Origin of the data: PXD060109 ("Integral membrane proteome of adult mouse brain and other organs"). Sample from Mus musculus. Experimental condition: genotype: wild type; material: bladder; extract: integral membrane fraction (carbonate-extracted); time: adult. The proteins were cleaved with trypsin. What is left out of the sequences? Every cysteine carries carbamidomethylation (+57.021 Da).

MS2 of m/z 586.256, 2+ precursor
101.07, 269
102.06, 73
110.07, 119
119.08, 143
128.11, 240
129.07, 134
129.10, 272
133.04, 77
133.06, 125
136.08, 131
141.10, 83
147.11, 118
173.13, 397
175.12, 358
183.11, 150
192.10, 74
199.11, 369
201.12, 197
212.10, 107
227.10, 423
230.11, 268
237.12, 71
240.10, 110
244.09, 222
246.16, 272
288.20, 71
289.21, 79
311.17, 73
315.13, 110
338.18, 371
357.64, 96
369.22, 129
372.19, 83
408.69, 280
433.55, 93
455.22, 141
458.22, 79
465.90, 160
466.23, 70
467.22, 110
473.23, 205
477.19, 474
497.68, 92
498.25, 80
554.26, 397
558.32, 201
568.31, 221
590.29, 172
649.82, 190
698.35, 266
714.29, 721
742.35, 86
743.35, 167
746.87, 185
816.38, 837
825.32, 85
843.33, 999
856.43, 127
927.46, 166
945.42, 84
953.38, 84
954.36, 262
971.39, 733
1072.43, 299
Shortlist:
  VTQECSEYR | high, 99%
Elemental formula: C47H74N14O19S
Matched intensity: 49%
Bonds covered: 8 of 8
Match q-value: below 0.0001
Source protein: Envoplakin (Evpl, Q9D952)
Protein's organism: Mus musculus
Precursor neutral mass: 1170.497 Da
Residues whose order the peaks leave open: none
Interpreted peaks: 175.12 is y1; 338.18 is y2; 467.22 is y3; 554.26 is y4; 714.29 is y5; 357.64 is y5 2+; 843.33 is y6; 971.39 is y7; 1072.43 is y8; 201.12 is b2; 458.22 is b4; 825.32 is y6-H2O; 953.38 is y7-H2O; 954.36 is y7-NH3; 477.19 is y7-H2O 2+; 183.11 is b2-H2O; 311.17 is b3-H2O; 173.13 is a2; 212.10 is int TQ-H2O; 230.11 is int TQ; 101.07 is imm. Q; 102.06 is imm. E; 133.04 is imm. C(cam); 136.08 is imm. Y